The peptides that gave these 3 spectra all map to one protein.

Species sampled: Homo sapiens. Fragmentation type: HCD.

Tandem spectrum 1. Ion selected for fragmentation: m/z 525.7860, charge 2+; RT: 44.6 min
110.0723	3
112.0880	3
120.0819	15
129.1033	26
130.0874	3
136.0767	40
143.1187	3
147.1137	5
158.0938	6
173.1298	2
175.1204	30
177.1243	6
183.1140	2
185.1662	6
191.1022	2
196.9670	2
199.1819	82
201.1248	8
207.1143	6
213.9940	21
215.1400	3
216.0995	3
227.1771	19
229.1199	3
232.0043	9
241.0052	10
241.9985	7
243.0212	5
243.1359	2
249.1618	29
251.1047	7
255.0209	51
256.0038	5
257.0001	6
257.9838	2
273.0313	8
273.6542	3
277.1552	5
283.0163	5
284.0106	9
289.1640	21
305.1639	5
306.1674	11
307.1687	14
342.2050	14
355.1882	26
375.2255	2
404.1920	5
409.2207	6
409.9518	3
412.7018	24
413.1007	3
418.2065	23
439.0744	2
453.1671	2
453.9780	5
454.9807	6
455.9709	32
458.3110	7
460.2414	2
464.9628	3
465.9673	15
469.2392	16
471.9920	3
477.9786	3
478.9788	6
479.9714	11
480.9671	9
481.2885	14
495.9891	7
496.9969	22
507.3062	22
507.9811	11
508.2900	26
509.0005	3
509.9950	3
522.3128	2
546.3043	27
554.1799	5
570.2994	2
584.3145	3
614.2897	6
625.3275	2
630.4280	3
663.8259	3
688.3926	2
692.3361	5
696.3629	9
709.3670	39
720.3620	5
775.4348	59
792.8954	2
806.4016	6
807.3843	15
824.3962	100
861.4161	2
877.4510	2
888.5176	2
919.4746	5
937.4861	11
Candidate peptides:
  LIDYKENR, 99%
Peak annotations:
R-NH3 immonium: 112.0880
Y immonium: 136.0767
y1-NH3: 158.0938
y1: 175.1204
a2: 199.1819
internal ID-CO: 201.1248
b2: 227.1771
internal ID: 229.1199
y4 2+: 273.6542
y2: 289.1640
b3: 342.2050
y5 2+: 355.1882
y6-NH3 2+: 404.1920
y6 2+: 412.7018
y3: 418.2065
y7-H2O 2+: 460.2414
y7 2+: 469.2392
y4: 546.3043
y5-NH3: 692.3361
y5: 709.3670
y6: 824.3962
y7-H2O: 919.4746
y7: 937.4861

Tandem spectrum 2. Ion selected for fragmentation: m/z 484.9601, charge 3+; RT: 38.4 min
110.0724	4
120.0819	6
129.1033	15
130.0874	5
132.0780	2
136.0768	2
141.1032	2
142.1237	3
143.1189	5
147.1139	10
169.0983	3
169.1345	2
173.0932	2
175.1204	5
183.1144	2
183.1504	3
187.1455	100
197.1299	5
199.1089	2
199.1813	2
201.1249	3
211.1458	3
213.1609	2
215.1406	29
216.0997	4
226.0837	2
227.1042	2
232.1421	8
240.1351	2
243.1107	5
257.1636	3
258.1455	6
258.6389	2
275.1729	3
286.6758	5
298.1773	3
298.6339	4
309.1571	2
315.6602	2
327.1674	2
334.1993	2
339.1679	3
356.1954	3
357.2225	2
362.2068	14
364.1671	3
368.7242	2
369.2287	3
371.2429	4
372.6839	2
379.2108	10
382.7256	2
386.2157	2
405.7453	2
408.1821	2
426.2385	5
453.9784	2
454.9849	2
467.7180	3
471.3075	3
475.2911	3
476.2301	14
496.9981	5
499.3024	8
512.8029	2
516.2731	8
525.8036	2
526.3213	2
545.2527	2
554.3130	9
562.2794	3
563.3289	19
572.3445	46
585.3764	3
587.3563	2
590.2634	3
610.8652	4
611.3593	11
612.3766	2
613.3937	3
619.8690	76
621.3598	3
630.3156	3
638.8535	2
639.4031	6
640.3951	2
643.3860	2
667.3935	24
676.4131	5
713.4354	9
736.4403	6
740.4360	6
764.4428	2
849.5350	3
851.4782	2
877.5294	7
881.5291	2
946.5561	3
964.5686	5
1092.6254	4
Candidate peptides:
  TLLTRQPAPLSQK, 99%
Peak annotations:
y1-H2O: 129.1033
y1-NH3: 130.0874
internal PA-CO: 141.1032
y1: 147.1139
internal PA: 169.0983
y3-NH3 2+: 173.0932
internal LS-H2O: 183.1144
internal PL-CO: 183.1504
a2: 187.1455
b2-H2O: 197.1299
internal LS: 201.1249
internal PL: 211.1458
b2: 215.1406
internal SQ: 216.0997
y2-H2O: 257.1636
y2-NH3: 258.1455
y2: 275.1729
y5 2+: 286.6758
internal PLS: 298.1773
b6 2+: 357.2225
y3: 362.2068
internal LTR: 371.2429
internal TRQ: 386.2157
b7 2+: 405.7453
y8-NH3 2+: 426.2385
y4: 475.2911
internal LTRQ: 499.3024
y9 2+: 512.8029
y10 2+: 563.3289
y5: 572.3445
b5: 585.3764
y11-H2O 2+: 610.8652
y11-NH3 2+: 611.3593
y11 2+: 619.8690
y6: 643.3860
y12 2+: 676.4131
b6: 713.4354
y7: 740.4360
b8: 881.5291

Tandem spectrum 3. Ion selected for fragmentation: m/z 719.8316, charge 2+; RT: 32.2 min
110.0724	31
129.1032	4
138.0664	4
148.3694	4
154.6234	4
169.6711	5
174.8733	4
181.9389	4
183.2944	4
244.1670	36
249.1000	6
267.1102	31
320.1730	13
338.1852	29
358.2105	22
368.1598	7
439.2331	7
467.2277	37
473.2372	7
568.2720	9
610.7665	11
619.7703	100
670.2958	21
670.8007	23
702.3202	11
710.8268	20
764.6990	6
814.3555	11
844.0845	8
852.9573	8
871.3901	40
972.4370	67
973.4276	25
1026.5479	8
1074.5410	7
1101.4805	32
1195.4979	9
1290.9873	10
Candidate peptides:
  VTHETGPDEDNPK, 99%
Peak annotations:
H immonium: 110.0724
y1-H2O: 129.1032
y2: 244.1670
internal HE-H2O: 249.1000
internal HE: 267.1102
b3-H2O: 320.1730
b3: 338.1852
y3: 358.2105
internal THE: 368.1598
a4: 439.2331
b4: 467.2277
y4: 473.2372
b5: 568.2720
y11-H2O 2+: 610.7665
y11 2+: 619.7703
y12 2+: 670.2958
y12 2+ isotope: 670.8007
p-H2O 2+: 710.8268
y7: 814.3555
y8: 871.3901
y9: 972.4370
y10: 1101.4805
b11: 1195.4979

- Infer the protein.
  Plexin-A4 (PLXNA4, Q9HCM2).